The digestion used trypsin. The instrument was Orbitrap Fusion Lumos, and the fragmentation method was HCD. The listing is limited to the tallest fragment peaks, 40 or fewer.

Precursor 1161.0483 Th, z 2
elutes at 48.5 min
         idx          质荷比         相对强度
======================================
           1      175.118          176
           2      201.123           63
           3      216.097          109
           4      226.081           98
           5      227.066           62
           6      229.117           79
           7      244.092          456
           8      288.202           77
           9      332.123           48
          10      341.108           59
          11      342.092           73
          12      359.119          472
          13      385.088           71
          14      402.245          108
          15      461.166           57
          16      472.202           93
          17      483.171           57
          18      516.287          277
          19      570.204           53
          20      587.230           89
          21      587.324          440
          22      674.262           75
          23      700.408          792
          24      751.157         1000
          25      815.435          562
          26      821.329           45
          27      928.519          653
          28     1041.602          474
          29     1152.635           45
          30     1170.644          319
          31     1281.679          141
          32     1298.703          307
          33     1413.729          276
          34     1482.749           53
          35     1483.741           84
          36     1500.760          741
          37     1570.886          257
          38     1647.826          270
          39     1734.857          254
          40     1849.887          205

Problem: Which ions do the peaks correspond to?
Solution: 175.118 [y1], 201.123 [int. DL-28], 216.097 [a2], 226.081 [b2-18], 227.066 [b2-17], 229.117 [int. DL], 244.092 [b2], 288.202 [y2], 341.108 [b3-18], 342.092 [b3-17], 359.119 [b3], 402.245 [y3], 472.202 [b4], 516.287 [y4], 570.204 [b5-17], 587.230 [b5], 587.324 [y5], 674.262 [b6], 700.408 [y6], 815.435 [y7], 821.329 [b7], 928.519 [y8], 1041.602 [y9], 1152.635 [y10-18], 1170.644 [y10], 1281.679 [y11-17], 1298.703 [y11], 1413.729 [y12], 1482.749 [y13-18], 1483.741 [y13-17], 1500.760 [y13], 1647.826 [y14], 1734.857 [y15], 1849.887 [y16]

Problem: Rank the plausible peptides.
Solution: {"NEDLDSFSDQEILDLANNLR": "99%"}

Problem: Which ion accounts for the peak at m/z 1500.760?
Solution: m/z 1500.760 is due to y13, that is, the last 13 residues (SDQEILDLANNLR), charge 1+.